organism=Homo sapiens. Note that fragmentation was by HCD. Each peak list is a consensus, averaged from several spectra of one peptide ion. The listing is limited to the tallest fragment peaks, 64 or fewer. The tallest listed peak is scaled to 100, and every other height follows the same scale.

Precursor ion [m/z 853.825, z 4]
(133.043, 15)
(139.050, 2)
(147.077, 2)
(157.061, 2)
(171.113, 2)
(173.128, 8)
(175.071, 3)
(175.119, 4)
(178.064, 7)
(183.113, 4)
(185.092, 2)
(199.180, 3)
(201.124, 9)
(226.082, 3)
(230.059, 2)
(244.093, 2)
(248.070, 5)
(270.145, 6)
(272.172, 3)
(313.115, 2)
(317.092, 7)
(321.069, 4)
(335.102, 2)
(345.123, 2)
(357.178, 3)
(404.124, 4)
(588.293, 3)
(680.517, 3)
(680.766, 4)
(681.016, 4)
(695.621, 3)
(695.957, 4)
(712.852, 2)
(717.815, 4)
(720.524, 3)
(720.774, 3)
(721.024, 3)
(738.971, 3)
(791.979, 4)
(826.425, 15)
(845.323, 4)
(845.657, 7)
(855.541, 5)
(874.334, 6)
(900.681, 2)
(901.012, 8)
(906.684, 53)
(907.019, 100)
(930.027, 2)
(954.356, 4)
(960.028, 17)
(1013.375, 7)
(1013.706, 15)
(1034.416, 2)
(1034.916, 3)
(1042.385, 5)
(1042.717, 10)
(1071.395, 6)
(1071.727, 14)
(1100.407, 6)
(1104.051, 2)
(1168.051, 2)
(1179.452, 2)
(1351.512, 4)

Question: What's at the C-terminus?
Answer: Residue: arginine (R).

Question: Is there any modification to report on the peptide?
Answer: Yes. What should be reported: carbamidomethylation on C5, carbamidomethylation on C6, carbamidomethylation on C9, carbamidomethylation on C10, carbamidomethylation on C14, carbamidomethylation on C15, carbamidomethylation on C18, carbamidomethylation on C19, carbamidomethylation on C20 and carbamidomethylation on C25.

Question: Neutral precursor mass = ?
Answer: M = (m/z − 1.00728) × 4 = 3411.271 Da.

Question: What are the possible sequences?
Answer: ISSSC[Carbamidomethyl]C[Carbamidomethyl]PSC[Carbamidomethyl]C[Carbamidomethyl]ESSC[Carbamidomethyl]C[Carbamidomethyl]RPC[Carbamidomethyl]C[Carbamidomethyl]C[Carbamidomethyl]LRPVC[Carbamidomethyl]GR
Probability correct: 99%

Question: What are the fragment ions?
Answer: 175.12 y(1) | 588.29 y(5) | 717.82 y(11)++ | 695.62 y(16)+++ | 791.98 y(18)+++ | 845.32 y(19)+++ | 874.33 y(20)+++ | 906.68 y(21)+++ | 960.03 y(22)+++ | 1013.38 y(23)+++ | 1042.39 y(24)+++ | 1071.40 y(25)+++ | 1100.41 y(26)+++ | 201.12 b(2) | 1034.42 y(16)-NH3++ | 183.11 b(2)-H2O | 270.15 b(3)-H2O | 357.18 b(4)-H2O | 173.13 a(2) | 317.09 internal-SSC[Carbamidomethyl]-H2O | 335.10 internal-SSC[Carbamidomethyl] | 345.12 internal-C[Carbamidomethyl]PS | 133.04 imm C(cam) | 695.96 y(16)+++ 13C | 845.66 y(19)+++ 13C | 907.02 y(21)+++ 13C | 1013.71 y(23)+++ 13C | 1034.92 y(16)-NH3++ 13C | 1042.72 y(24)+++ 13C | 1071.73 y(25)+++ 13C

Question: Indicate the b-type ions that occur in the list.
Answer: b2.

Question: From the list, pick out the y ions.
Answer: y1, y5, y11, y16, y18, y19, y20, y21, y22, y23, y24, y25 and y26.